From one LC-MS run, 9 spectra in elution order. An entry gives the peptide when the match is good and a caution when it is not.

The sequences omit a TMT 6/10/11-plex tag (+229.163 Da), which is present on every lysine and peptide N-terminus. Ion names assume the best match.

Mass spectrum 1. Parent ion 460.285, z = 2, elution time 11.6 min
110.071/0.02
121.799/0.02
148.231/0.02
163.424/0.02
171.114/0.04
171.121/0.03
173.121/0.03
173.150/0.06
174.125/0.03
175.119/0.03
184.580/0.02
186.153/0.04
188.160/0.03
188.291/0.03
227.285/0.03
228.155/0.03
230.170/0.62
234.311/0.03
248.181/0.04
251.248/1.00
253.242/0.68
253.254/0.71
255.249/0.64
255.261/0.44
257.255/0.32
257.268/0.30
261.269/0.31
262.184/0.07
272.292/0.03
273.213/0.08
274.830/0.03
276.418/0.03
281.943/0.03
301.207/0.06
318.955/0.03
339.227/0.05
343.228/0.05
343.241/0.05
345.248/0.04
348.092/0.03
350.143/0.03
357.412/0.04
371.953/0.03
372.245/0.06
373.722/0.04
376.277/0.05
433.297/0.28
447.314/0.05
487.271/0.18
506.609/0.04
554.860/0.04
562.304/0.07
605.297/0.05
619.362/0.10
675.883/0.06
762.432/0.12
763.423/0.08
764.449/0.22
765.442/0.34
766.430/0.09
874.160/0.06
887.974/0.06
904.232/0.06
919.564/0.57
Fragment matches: none made
Proposed sequence: no reliable match
Measured neutral mass: 918.555 Da

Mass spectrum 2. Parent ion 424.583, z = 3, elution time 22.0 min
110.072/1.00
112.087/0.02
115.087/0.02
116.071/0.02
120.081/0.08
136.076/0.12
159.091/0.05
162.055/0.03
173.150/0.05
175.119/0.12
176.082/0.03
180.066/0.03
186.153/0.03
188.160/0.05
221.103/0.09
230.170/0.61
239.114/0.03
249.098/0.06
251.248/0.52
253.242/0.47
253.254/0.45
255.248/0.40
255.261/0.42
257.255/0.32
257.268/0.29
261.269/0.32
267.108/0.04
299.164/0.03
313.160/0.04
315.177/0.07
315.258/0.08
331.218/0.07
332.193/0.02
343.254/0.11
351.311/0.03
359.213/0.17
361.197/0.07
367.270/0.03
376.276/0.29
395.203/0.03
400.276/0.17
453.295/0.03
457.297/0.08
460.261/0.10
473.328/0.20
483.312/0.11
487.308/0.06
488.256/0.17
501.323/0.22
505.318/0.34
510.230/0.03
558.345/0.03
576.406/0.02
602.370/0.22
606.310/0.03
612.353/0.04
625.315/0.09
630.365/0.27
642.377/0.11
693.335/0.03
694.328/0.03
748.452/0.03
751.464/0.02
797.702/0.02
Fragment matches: [(376.276, "y(1)"), (505.318, "y(2)"), (642.377, "y(3)"), (343.254, "b(1)"), (400.276, "b(2)"), (501.323, "b(3)"), (630.365, "b(4)"), (487.308, "y(2)-H2O"), (483.312, "b(3)-H2O"), (612.353, "b(4)-H2O"), (315.258, "a(1)"), (473.328, "a(3)"), (602.370, "a(4)"), (110.072, "immonium H"), (230.170, "whole tag")]
Proposed sequence: IGTEHEK, 90%
Measured neutral mass: 1270.727 Da
Order not fixed by the main ion series: none

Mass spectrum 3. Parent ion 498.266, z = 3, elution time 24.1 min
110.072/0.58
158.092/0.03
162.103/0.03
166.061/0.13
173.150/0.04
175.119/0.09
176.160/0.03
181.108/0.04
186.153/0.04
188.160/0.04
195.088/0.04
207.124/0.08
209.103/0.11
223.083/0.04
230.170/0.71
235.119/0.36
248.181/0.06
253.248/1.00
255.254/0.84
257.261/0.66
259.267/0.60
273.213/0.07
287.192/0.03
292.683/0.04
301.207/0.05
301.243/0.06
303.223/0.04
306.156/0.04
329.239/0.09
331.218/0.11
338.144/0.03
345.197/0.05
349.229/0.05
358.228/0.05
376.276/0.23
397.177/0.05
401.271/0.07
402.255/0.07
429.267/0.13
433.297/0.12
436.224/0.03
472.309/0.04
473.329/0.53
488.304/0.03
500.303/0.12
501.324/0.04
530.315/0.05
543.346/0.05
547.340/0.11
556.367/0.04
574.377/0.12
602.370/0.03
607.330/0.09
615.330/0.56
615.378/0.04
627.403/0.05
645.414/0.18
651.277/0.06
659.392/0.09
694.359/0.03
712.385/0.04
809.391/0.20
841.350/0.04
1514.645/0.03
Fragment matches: [(376.276, "y(1)"), (433.297, "y(2)"), (547.340, "y(3)"), (329.239, "b(1)"), (607.330, "b(3)"), (694.359, "b(4)"), (809.391, "b(5)"), (530.315, "y(3)-NH3"), (301.243, "a(1)"), (110.072, "immonium H"), (230.170, "whole tag")]
Proposed sequence: VYDSDHNGK, 95%
Protein match: EF-hand domain-containing protein (KIW84_058341, A0A9D5AP87)
Organism: Pisum sativum
Measured neutral mass: 1491.776 Da
Order not fixed by the main ion series: Y2-D3

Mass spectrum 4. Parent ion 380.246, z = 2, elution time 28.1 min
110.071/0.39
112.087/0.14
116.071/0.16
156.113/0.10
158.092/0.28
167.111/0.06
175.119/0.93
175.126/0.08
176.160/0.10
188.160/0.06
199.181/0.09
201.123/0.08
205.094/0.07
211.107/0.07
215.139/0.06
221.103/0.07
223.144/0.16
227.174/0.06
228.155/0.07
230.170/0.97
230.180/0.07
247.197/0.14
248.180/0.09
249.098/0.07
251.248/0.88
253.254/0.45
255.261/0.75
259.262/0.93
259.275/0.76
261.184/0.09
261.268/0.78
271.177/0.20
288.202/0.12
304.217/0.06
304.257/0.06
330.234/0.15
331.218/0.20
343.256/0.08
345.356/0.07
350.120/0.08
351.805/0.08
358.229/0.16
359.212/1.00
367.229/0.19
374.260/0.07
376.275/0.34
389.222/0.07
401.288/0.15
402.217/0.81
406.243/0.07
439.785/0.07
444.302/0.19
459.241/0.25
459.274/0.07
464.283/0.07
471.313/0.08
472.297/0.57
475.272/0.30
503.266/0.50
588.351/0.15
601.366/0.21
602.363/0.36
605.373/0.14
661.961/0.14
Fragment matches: none made
Proposed sequence: unidentified
Measured neutral mass: 758.477 Da

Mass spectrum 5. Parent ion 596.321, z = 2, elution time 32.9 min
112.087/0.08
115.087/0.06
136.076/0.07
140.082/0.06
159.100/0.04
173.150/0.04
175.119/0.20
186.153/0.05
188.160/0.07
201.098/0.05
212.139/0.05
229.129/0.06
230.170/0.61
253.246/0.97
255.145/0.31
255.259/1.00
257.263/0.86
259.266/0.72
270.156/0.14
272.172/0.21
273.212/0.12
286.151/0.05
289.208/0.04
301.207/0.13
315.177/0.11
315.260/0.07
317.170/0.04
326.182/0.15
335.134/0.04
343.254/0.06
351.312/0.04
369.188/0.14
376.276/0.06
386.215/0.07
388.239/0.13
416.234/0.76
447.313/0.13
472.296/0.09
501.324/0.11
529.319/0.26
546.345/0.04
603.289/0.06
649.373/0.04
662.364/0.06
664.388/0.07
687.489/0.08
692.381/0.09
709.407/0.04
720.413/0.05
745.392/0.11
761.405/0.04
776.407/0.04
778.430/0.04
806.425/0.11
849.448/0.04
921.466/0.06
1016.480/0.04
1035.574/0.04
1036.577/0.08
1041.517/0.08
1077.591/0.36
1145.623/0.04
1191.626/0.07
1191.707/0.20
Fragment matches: [(175.119, "y(1)"), (386.215, "y(3)"), (662.364, "y(5)"), (776.407, "y(6)"), (301.207, "b(1)"), (416.234, "b(2)"), (806.425, "b(5)"), (369.188, "y(3)-NH3"), (273.212, "a(1)"), (388.239, "a(2)"), (778.430, "a(5)"), (1191.626, "prec"), (112.087, "immonium R-NH3"), (136.076, "immonium Y"), (230.170, "whole tag")]
Proposed sequence: ADNIYPNR, 60%; else ADNIYNPR, 5%; else something else, 35%
Two adjacent residues could be the other way round.
Measured neutral mass: 1190.627 Da

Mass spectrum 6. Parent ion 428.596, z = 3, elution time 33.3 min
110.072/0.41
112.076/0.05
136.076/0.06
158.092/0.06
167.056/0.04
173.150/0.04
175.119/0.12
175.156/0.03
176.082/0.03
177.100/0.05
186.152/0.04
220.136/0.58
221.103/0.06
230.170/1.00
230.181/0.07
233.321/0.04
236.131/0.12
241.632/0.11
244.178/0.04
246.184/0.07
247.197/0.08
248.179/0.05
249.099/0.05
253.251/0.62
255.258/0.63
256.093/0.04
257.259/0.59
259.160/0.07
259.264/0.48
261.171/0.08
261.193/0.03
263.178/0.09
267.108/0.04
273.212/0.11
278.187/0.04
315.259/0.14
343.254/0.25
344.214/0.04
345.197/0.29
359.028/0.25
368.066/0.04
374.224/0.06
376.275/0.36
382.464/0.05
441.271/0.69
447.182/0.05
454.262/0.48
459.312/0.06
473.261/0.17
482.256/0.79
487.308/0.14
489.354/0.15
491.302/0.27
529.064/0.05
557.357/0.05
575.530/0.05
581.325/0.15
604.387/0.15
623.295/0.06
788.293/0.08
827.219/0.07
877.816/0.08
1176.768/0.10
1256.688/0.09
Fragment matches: [(376.275, "y(1)"), (491.302, "y(2)"), (604.387, "y(3)"), (345.197, "b(1)"), (482.256, "b(2)"), (241.632, "b(2)^2"), (581.325, "b(3)"), (454.262, "a(2)"), (110.072, "immonium H"), (230.170, "whole tag")]
Proposed sequence: DHVVIDK, 75%; else something else, 25%
Measured neutral mass: 1282.766 Da

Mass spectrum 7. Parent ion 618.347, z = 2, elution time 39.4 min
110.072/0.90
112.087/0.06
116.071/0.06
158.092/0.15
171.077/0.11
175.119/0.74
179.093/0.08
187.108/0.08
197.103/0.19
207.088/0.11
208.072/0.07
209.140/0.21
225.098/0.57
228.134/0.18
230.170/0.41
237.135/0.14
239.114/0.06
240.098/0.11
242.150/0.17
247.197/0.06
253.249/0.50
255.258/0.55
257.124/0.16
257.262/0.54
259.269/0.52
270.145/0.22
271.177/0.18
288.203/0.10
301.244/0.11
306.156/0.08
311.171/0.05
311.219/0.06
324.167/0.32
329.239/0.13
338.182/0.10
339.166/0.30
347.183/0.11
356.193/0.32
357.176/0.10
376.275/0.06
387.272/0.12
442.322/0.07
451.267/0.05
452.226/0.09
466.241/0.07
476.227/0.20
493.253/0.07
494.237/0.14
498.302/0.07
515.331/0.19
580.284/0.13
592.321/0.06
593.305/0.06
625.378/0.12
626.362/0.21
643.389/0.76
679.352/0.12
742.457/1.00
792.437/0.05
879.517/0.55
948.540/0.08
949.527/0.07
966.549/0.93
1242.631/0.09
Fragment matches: none made
Proposed sequence: no peptide assigned
Measured neutral mass: 1234.679 Da

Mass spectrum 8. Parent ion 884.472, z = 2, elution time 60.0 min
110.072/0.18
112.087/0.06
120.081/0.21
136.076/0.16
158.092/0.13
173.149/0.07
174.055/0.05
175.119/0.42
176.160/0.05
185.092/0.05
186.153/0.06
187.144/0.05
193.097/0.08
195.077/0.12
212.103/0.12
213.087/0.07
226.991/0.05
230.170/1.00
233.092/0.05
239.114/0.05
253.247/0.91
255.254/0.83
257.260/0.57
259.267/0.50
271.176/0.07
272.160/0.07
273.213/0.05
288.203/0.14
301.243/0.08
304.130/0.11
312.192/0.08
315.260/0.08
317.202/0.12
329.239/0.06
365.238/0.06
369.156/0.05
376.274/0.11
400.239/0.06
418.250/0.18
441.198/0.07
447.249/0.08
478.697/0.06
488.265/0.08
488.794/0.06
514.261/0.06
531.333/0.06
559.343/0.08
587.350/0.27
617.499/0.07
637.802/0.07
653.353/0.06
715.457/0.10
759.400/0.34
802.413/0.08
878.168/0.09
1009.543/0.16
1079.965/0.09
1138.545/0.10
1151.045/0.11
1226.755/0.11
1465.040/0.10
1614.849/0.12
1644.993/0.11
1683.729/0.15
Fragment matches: [(175.119, "y(1)"), (288.203, "y(2)"), (587.350, "y(5)"), (759.400, "y(7)"), (317.202, "b(1)"), (418.250, "b(2)"), (531.333, "b(3)"), (1009.543, "b(7)"), (158.092, "y(1)-NH3"), (271.176, "y(2)-NH3"), (400.239, "b(2)-H2O"), (112.087, "immonium R-NH3"), (136.076, "immonium Y"), (230.170, "whole tag")]
Proposed sequence: STISYIDGDEGILR, 90%
Protein match: Citrate synthase (KIW84_055064, A0A9D4WXP9)
Organism: Pisum sativum
Measured neutral mass: 1766.929 Da
Order not fixed by the main ion series: S4-D7, G8-D9, E10-I12

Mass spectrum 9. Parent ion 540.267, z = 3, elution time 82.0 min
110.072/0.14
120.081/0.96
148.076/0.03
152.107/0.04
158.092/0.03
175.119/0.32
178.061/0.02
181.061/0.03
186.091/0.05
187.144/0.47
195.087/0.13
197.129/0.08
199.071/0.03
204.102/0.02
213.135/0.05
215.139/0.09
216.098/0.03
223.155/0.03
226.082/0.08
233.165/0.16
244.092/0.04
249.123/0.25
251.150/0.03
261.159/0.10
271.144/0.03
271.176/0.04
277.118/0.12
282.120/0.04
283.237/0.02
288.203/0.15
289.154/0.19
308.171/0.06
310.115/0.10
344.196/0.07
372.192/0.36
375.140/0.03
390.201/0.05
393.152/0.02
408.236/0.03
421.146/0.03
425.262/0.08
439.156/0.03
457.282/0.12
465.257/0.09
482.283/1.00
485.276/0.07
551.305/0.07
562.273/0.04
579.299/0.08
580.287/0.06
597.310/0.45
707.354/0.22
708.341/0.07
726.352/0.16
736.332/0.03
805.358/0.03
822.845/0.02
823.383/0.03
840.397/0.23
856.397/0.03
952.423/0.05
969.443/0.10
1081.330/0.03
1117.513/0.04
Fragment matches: none made
Proposed sequence: unassigned
Measured neutral mass: 1617.779 Da

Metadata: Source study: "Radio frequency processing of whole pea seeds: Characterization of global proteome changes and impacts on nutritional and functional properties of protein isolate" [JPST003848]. Origin (species): Lathyrus oleraceus subsp. oleraceus. The peptides come from proteins digested with trypsin. Run on Q Exactive.